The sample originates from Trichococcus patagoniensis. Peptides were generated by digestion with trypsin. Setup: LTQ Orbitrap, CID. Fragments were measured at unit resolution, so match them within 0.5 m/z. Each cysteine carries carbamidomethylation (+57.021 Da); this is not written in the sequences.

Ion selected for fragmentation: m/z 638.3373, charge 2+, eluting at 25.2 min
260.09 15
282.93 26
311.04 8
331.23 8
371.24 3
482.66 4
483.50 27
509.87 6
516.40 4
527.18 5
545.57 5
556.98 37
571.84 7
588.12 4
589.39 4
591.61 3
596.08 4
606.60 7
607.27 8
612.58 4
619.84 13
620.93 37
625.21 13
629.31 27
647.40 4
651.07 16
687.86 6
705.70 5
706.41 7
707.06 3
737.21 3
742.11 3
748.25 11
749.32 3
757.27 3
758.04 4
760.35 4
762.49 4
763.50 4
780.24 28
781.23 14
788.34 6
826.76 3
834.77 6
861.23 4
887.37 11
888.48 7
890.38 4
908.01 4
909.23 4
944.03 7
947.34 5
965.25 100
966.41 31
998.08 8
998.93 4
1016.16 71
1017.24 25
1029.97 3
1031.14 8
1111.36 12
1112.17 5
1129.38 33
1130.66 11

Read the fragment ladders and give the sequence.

Precursor neutral mass is 1274.660 Da (m/z 638.3373, charge state 2+).

Stepping through the y ions from the C-terminus, beginning from water plus a proton (19.018):
y2 260.09: +241.07 = a gap that may be K/Q + L/I (this step gives no order)
y ion 651.07: +390.98 = an unresolved gap
y ion 780.24: +129.17 = E
y ion 965.25: +185.01 = a gap that may be A + N, or G + K/Q (this step gives no order)
From the last y ion to the intact peptide (MH+): 310.42 = a gap that may be F + Y, or M(+15.99) + Y (this step gives no order)

b series (read from the N-terminus; start 1.007, a proton):
b2 311.04: +310.03 = a gap that may be F + Y, or M(+15.99) + Y (this step gives no order)
b ion 625.21: +314.17 = a gap that may be K/Q + W (this step gives no order)
b ion 788.34: +163.13 = Y
b ion 887.37: +99.03 = V
b ion 1016.16: +128.79 = E
b ion 1129.38: +113.22 = L/I
From the last b ion to the whole peptide (MH+ - H2O): 128.28 = K/Q

Sequence with mass gaps: [310.03][185.01]EYVEL(K/Q). Leu and Ile weigh the same, so both are written L.

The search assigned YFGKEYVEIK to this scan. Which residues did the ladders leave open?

310.03 = YF (calculated 310.132)
185.01 = GK (calculated 185.116)
The whole peptide comes to 1274.655 Da, against 1274.660 measured.

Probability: 0.99
Ion assignments:
y2 260.09
a2 282.93
b2 311.04
y8²⁺ 483.50
y9²⁺ 556.98
b5-H2O 607.27
b5 625.21
precursor-H2O²⁺ 629.31
y5 651.07
y6 780.24
y6 iso1 781.23
b6 788.34
b7 887.37
b7 iso1 888.48
y7-H2O 890.38
y8-H2O 947.34
y8 965.25
y8 iso1 966.41
b8 1016.16
b8 iso1 1017.24
b9-H2O 1111.36
b9-H2O iso1 1112.17
b9 1129.38